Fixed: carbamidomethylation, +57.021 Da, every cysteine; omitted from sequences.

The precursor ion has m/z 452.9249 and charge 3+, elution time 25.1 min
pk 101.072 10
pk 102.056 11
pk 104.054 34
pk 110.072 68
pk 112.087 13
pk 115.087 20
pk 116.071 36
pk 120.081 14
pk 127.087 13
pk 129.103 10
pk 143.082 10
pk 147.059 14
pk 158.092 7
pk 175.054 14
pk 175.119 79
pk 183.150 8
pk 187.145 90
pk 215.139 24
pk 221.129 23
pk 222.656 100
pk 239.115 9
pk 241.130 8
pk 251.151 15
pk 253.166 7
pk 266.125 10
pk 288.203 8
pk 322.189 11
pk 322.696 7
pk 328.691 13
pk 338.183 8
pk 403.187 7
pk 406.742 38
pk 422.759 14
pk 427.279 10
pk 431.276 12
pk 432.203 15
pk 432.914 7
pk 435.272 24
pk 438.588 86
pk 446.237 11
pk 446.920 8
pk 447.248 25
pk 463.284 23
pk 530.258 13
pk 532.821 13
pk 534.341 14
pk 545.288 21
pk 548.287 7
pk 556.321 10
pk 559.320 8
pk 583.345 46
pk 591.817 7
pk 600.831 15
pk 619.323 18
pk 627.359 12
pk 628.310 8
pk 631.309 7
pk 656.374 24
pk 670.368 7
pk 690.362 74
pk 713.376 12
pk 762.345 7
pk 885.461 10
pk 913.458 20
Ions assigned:
- 175.119: y1
- 222.656: y3^2
- 322.696: y5^2
- 406.742: y7^2
- 463.284: y8^2
- 175.054: b1
- 432.203: b3
- 545.288: b4
- 713.376: b6
- 913.458: b8
- 158.092: y1-NH3
- 427.279: y3-NH3
- 556.321: y4-NH3
- 627.359: y5-NH3
- 532.821: y9-NH3^2
- 583.345: y10-NH3^2
- 147.059: a1
- 885.461: a8
- 446.920: prec-H2O^3
- 447.248: prec-NH3^3
- 102.056: immonium E
- 104.054: immonium M
- 112.087: immonium R-NH3
Proposed peptide: [Carbamyl]-MTRLPAAEIRR 75%
Neutral mass: 1355.753 Da

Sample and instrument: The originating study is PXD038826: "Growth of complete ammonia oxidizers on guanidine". This one is from Candidatus Nitrospira inopinata. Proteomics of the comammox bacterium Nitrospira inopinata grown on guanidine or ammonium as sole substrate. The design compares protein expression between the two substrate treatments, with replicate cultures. Enzymatic digestion was performed using trypsin. Acquisition details: instrument Q Exactive HF, fragmentation HCD.